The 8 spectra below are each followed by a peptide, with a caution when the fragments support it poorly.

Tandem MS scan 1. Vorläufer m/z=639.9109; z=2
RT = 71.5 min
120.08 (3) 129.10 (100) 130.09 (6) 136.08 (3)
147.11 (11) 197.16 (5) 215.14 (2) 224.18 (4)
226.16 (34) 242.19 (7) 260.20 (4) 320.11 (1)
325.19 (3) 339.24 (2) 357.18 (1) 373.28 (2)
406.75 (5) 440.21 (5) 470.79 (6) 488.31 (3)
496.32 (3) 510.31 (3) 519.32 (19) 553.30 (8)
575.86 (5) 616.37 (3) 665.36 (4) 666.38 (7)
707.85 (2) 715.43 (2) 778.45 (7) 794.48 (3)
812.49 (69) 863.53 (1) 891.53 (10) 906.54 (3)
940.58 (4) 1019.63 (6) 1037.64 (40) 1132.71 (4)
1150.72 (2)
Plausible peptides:
* KLPKPVQDLIK - almost certain, 99%
Annotation:
120.08 (3) [n/a] 129.10 (100) [y1-H2O+] 130.09 (6) [y1-NH3+] 136.08 (3) [n/a]
147.11 (11) [y1+] 197.16 (5) [n/a] 215.14 (2) [n/a] 224.18 (4) [b2-H2O+]
226.16 (34) [internal-PK] 242.19 (7) [b2+] 260.20 (4) [y2+] 320.11 (1) [n/a]
325.19 (3) [internal-PVQ] 339.24 (2) [b3+] 357.18 (1) [internal-QDL] 373.28 (2) [y3+]
406.75 (5) [y7++] 440.21 (5) [internal-PVQD] 470.79 (6) [y8++] 488.31 (3) [y4+]
496.32 (3) [n/a] 510.31 (3) [b9++] 519.32 (19) [y9++] 553.30 (8) [internal-PVQDL]
575.86 (5) [y10++] 616.37 (3) [y5+] 665.36 (4) [internal-PKPVQD] 666.38 (7) [internal-PVQDLI]
707.85 (2) [n/a] 715.43 (2) [y6+] 778.45 (7) [n/a] 794.48 (3) [y7-H2O+]
812.49 (69) [y7+] 863.53 (1) [n/a] 891.53 (10) [n/a] 906.54 (3) [b8+]
940.58 (4) [y8+] 1019.63 (6) [b9+] 1037.64 (40) [y9+] 1132.71 (4) [b10+]
1150.72 (2) [y10+]

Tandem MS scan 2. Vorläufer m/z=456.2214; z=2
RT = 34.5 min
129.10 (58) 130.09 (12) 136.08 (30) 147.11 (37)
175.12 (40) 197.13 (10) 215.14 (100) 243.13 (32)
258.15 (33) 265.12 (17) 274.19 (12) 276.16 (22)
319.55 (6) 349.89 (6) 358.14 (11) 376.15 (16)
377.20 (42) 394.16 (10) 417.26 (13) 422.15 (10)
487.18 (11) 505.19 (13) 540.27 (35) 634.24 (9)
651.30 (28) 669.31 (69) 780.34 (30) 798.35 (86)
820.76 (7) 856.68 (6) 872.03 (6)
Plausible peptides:
* LEEYTEK - almost certain, 99%
Annotation:
129.10 (58) [y1-H2O+] 130.09 (12) [y1-NH3+] 136.08 (30) [Imm-Y] 147.11 (37) [y1+]
175.12 (40) [n/a] 197.13 (10) [n/a] 215.14 (100) [a2+] 243.13 (32) [b2+]
258.15 (33) [y2-H2O+] 265.12 (17) [internal-YT] 274.19 (12) [n/a] 276.16 (22) [y2+]
319.55 (6) [n/a] 349.89 (6) [n/a] 358.14 (11) [n/a] 376.15 (16) [internal-EYT-H2O]
377.20 (42) [y3+] 394.16 (10) [internal-EYT] 417.26 (13) [n/a] 422.15 (10) [internal-EEY]
487.18 (11) [n/a] 505.19 (13) [n/a] 540.27 (35) [y4+] 634.24 (9) [n/a]
651.30 (28) [y5-H2O+] 669.31 (69) [y5+] 780.34 (30) [y6-H2O+] 798.35 (86) [y6+]
820.76 (7) [n/a] 856.68 (6) [n/a] 872.03 (6) [n/a]

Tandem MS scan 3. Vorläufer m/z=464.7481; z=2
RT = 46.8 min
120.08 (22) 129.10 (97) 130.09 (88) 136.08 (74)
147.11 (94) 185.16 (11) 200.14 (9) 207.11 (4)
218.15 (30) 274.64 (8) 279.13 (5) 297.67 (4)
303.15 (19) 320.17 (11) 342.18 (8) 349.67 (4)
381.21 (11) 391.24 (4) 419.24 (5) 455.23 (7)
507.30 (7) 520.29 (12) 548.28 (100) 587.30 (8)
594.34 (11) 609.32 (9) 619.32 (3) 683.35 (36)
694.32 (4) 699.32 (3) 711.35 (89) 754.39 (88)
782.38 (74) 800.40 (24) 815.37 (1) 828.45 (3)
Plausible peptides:
* YRVEYAK - almost certain, 98%
Annotation:
120.08 (22) [n/a] 129.10 (97) [y1-H2O+] 130.09 (88) [y1-NH3+] 136.08 (74) [Imm-Y]
147.11 (94) [y1+] 185.16 (11) [n/a] 200.14 (9) [y2-H2O+] 207.11 (4) [n/a]
218.15 (30) [y2+] 274.64 (8) [b4++] 279.13 (5) [n/a] 297.67 (4) [n/a]
303.15 (19) [b2-NH3+] 320.17 (11) [b2+] 342.18 (8) [n/a] 349.67 (4) [n/a]
381.21 (11) [y3+] 391.24 (4) [a3+] 419.24 (5) [b3+] 455.23 (7) [n/a]
507.30 (7) [n/a] 520.29 (12) [a4+] 548.28 (100) [b4+] 587.30 (8) [n/a]
594.34 (11) [n/a] 609.32 (9) [y5+] 619.32 (3) [n/a] 683.35 (36) [a5+]
694.32 (4) [b5-NH3+] 699.32 (3) [n/a] 711.35 (89) [b5+] 754.39 (88) [a6+]
782.38 (74) [b6+] 800.40 (24) [n/a] 815.37 (1) [n/a] 828.45 (3) [n/a]

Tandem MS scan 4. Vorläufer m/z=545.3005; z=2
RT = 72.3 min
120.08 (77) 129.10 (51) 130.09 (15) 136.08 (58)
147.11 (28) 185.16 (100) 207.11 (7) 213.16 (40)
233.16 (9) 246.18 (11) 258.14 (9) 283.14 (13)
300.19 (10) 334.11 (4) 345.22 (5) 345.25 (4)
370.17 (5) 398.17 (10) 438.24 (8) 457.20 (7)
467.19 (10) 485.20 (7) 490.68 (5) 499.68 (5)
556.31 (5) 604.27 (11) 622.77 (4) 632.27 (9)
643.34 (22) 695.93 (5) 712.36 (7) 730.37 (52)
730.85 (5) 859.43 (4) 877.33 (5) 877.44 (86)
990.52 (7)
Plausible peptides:
* VLFSSN[Ammonia-loss]GGVVK - more likely than not, 70%
Annotation:
120.08 (77) [Imm-F] 129.10 (51) [y1-H2O+] 130.09 (15) [y1-NH3+] 136.08 (58) [n/a]
147.11 (28) [y1+] 185.16 (100) [a2+] 207.11 (7) [n/a] 213.16 (40) [b2+]
233.16 (9) [n/a] 246.18 (11) [y2+] 258.14 (9) [n/a] 283.14 (13) [n/a]
300.19 (10) [n/a] 334.11 (4) [n/a] 345.22 (5) [n/a] 345.25 (4) [y3+]
370.17 (5) [n/a] 398.17 (10) [n/a] 438.24 (8) [n/a] 457.20 (7) [n/a]
467.19 (10) [n/a] 485.20 (7) [n/a] 490.68 (5) [n/a] 499.68 (5) [n/a]
556.31 (5) [y6+] 604.27 (11) [n/a] 622.77 (4) [n/a] 632.27 (9) [n/a]
643.34 (22) [y7+] 695.93 (5) [n/a] 712.36 (7) [y8-H2O+] 730.37 (52) [y8+]
730.85 (5) [n/a] 859.43 (4) [y9-H2O+] 877.33 (5) [n/a] 877.44 (86) [y9+]
990.52 (7) [y10+]

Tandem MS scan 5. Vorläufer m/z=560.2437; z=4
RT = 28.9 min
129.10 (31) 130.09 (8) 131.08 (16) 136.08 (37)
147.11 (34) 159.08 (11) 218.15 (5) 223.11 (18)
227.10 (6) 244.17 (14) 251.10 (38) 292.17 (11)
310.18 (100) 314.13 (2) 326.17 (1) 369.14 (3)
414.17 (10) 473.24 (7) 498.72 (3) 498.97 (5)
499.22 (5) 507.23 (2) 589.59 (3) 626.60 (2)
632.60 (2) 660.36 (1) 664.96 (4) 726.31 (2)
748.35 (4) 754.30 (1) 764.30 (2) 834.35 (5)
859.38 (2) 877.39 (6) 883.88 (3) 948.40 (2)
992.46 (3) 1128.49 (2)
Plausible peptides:
* SASPEVSEGHEN[Deamidated]QHGQESEAK - highly likely, 90%
* SASPEVSEGHENQ[Deamidated]HGQESEAK - less likely, 5%
Annotation (top candidate):
129.10 (31) [y1-H2O+] 130.09 (8) [y1-NH3+] 131.08 (16) [a2+] 136.08 (37) [n/a]
147.11 (34) [y1+] 159.08 (11) [b2+] 218.15 (5) [y2+] 223.11 (18) [n/a]
227.10 (6) [n/a] 244.17 (14) [n/a] 251.10 (38) [n/a] 292.17 (11) [n/a]
310.18 (100) [n/a] 314.13 (2) [internal-SPE] 326.17 (1) [internal-PEV] 369.14 (3) [n/a]
414.17 (10) [n/a] 473.24 (7) [n/a] 498.72 (3) [y9-NH3++] 498.97 (5) [y18++++]
499.22 (5) [y18++++ isotope] 507.23 (2) [n/a] 589.59 (3) [y16+++] 626.60 (2) [n/a]
632.60 (2) [y17+++] 660.36 (1) [n/a] 664.96 (4) [y18+++] 726.31 (2) [y13++]
748.35 (4) [y7+] 754.30 (1) [n/a] 764.30 (2) [n/a] 834.35 (5) [y15++]
859.38 (2) [n/a] 877.39 (6) [n/a] 883.88 (3) [y16++] 948.40 (2) [y17++]
992.46 (3) [n/a] 1128.49 (2) [y10+]

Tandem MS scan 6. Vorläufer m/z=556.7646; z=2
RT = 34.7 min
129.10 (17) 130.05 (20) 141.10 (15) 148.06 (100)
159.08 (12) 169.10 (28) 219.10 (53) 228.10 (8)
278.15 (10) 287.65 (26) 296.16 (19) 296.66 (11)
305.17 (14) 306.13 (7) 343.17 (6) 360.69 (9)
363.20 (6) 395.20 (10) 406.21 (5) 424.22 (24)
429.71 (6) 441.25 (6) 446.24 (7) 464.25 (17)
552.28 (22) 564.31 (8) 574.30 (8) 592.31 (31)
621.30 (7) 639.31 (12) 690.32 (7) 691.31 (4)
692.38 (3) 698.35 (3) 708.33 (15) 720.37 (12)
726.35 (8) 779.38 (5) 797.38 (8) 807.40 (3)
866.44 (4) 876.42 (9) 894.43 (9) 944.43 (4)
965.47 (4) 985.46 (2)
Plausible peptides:
* PAPPTQQSSAE - almost certain, 99%
Annotation:
129.10 (17) [n/a] 130.05 (20) [y1-H2O+] 141.10 (15) [a2+] 148.06 (100) [y1+]
159.08 (12) [internal-SA] 169.10 (28) [b2+] 219.10 (53) [y2+] 228.10 (8) [n/a]
278.15 (10) [internal-PPT-H2O] 287.65 (26) [n/a] 296.16 (19) [internal-PPT] 296.66 (11) [n/a]
305.17 (14) [n/a] 306.13 (7) [y3+] 343.17 (6) [n/a] 360.69 (9) [n/a]
363.20 (6) [b4+] 395.20 (10) [n/a] 406.21 (5) [n/a] 424.22 (24) [internal-PPTQ]
429.71 (6) [n/a] 441.25 (6) [n/a] 446.24 (7) [b5-H2O+] 464.25 (17) [b5+]
552.28 (22) [internal-PPTQQ] 564.31 (8) [a6+] 574.30 (8) [b6-H2O+] 592.31 (31) [b6+]
621.30 (7) [n/a] 639.31 (12) [internal-PPTQQS] 690.32 (7) [n/a] 691.31 (4) [n/a]
692.38 (3) [a7+] 698.35 (3) [n/a] 708.33 (15) [n/a] 720.37 (12) [b7+]
726.35 (8) [n/a] 779.38 (5) [n/a] 797.38 (8) [n/a] 807.40 (3) [b8+]
866.44 (4) [a9+] 876.42 (9) [b9-H2O+] 894.43 (9) [b9+] 944.43 (4) [y9+]
965.47 (4) [b10+] 985.46 (2) [n/a]

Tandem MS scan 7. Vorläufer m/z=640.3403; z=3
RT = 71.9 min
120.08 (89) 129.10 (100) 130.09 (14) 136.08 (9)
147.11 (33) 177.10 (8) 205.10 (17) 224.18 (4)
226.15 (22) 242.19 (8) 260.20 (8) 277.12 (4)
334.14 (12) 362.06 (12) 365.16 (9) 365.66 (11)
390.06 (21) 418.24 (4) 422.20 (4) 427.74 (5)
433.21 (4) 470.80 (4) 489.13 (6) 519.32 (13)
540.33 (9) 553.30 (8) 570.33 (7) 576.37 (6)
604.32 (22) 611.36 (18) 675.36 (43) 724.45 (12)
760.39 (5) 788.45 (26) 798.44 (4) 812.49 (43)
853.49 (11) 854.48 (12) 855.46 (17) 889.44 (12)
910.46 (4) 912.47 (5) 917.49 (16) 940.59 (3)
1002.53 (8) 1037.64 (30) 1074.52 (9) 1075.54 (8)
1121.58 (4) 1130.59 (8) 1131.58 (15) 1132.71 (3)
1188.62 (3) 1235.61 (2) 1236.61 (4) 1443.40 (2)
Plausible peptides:
* KALEQLN[Deamidated]GFELAGRPM[Oxidation]K - highly likely, 90%
* KALEQLN[Deamidated]GFELAGRP[Oxidation]MK - less likely, 5%
Annotation (top candidate):
120.08 (89) [Imm-F] 129.10 (100) [y1-H2O+] 130.09 (14) [y1-NH3+] 136.08 (9) [n/a]
147.11 (33) [y1+] 177.10 (8) [n/a] 205.10 (17) [n/a] 224.18 (4) [n/a]
226.15 (22) [n/a] 242.19 (8) [n/a] 260.20 (8) [n/a] 277.12 (4) [y2-NH3+]
334.14 (12) [internal-GFE] 362.06 (12) [n/a] 365.16 (9) [n/a] 365.66 (11) [n/a]
390.06 (21) [n/a] 418.24 (4) [n/a] 422.20 (4) [n/a] 427.74 (5) [n/a]
433.21 (4) [internal-LN[Deamidated]GF] 470.80 (4) [n/a] 489.13 (6) [n/a] 519.32 (13) [n/a]
540.33 (9) [y5-CH4SO+] 553.30 (8) [b5-NH3+] 570.33 (7) [b5+] 576.37 (6) [n/a]
604.32 (22) [y5+] 611.36 (18) [y6-CH4SO+] 675.36 (43) [y6+] 724.45 (12) [y7-CH4SO+]
760.39 (5) [n/a] 788.45 (26) [y7+] 798.44 (4) [b7+] 812.49 (43) [n/a]
853.49 (11) [y8-CH4SO+] 854.48 (12) [n/a] 855.46 (17) [b8+] 889.44 (12) [n/a]
910.46 (4) [n/a] 912.47 (5) [n/a] 917.49 (16) [y8+] 940.59 (3) [n/a]
1002.53 (8) [b9+] 1037.64 (30) [n/a] 1074.52 (9) [n/a] 1075.54 (8) [n/a]
1121.58 (4) [y10+] 1130.59 (8) [n/a] 1131.58 (15) [b10+] 1132.71 (3) [n/a]
1188.62 (3) [n/a] 1235.61 (2) [n/a] 1236.61 (4) [y11+] 1443.40 (2) [n/a]

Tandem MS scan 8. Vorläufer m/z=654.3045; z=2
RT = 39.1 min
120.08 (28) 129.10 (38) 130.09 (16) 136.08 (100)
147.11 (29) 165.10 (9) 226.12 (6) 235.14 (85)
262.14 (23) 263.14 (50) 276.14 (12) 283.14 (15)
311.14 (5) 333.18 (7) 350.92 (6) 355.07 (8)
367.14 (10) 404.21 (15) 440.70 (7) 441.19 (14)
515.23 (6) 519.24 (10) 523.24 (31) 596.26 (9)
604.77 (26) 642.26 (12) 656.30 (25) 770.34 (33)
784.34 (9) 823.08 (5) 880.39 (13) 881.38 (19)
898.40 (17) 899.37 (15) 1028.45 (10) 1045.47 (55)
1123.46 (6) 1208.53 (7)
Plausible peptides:
* VYFQNHDAADK - almost certain, 99%
Annotation:
120.08 (28) [Imm-F] 129.10 (38) [y1-H2O+] 130.09 (16) [y1-NH3+] 136.08 (100) [Imm-Y]
147.11 (29) [y1+] 165.10 (9) [n/a] 226.12 (6) [n/a] 235.14 (85) [a2+]
262.14 (23) [y2+] 263.14 (50) [b2+] 276.14 (12) [internal-FQ] 283.14 (15) [internal-YF-CO]
311.14 (5) [internal-YF] 333.18 (7) [y3+] 350.92 (6) [n/a] 355.07 (8) [n/a]
367.14 (10) [internal-NHD] 404.21 (15) [y4+] 440.70 (7) [y8-H2O++] 441.19 (14) [y8-NH3++]
515.23 (6) [b9-NH3++] 519.24 (10) [y5+] 523.24 (31) [y9++] 596.26 (9) [y10-NH3++]
604.77 (26) [y10++] 642.26 (12) [n/a] 656.30 (25) [y6+] 770.34 (33) [y7+]
784.34 (9) [n/a] 823.08 (5) [n/a] 880.39 (13) [y8-H2O+] 881.38 (19) [y8-NH3+]
898.40 (17) [y8+] 899.37 (15) [n/a] 1028.45 (10) [b9-H2O+] 1045.47 (55) [y9+]
1123.46 (6) [n/a] 1208.53 (7) [y10+]

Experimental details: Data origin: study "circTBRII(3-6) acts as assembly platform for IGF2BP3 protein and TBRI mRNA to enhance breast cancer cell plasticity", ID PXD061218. The specimen is from Homo sapiens. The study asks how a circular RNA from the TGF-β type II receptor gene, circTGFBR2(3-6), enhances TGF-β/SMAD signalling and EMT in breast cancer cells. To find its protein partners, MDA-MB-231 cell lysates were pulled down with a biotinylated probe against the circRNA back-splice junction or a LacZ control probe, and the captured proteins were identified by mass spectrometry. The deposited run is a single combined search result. Enzyme used for proteolysis: trypsin. Acquired on Orbitrap Exploris 480 with HCD.